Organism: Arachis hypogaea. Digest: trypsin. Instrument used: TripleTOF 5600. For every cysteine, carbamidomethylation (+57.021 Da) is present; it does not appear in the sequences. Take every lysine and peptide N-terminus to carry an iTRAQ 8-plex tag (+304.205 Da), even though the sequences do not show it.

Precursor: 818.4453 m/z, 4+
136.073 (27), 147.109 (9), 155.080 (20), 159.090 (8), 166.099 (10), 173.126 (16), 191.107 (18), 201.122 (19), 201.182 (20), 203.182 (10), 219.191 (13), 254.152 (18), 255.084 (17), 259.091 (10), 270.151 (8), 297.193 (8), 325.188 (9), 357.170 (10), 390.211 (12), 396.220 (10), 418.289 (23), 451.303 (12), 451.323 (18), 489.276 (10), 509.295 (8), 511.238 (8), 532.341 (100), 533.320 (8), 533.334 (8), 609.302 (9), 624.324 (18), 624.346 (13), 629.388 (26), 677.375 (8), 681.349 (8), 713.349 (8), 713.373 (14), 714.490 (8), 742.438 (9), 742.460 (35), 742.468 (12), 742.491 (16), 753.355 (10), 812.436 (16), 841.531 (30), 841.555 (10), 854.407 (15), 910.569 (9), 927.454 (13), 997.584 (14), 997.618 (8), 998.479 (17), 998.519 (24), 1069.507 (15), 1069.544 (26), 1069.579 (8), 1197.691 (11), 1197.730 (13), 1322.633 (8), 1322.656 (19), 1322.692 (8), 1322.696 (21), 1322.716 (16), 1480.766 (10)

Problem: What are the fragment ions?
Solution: {"390.211": "y3", "489.276": "y4", "713.373": "y6", "812.436": "y7", "927.454": "y8", "998.519": "y9", "1069.544": "y10", "1322.692": "y13", "1480.766": "y15", "418.289": "b1", "532.341": "b2", "629.388": "b3", "742.468": "b4", "841.555": "b5", "609.302": "y5-NH3", "910.569": "b6-H2O", "997.584": "b7-H2O", "1197.730": "b9-H2O", "254.152": "internal PGV", "325.188": "internal NPL", "136.073": "Imm-Y"}

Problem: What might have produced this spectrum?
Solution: LNPLVSSLSLYDIAGTPGVAADVSHVNTR (almost certain)

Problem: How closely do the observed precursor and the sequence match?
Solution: Compared with the calculated m/z (818.4463), the error amounts to -1.3 ppm.

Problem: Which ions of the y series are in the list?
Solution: y3, y4, y6, y7, y8, y9, y10, y13 and y15.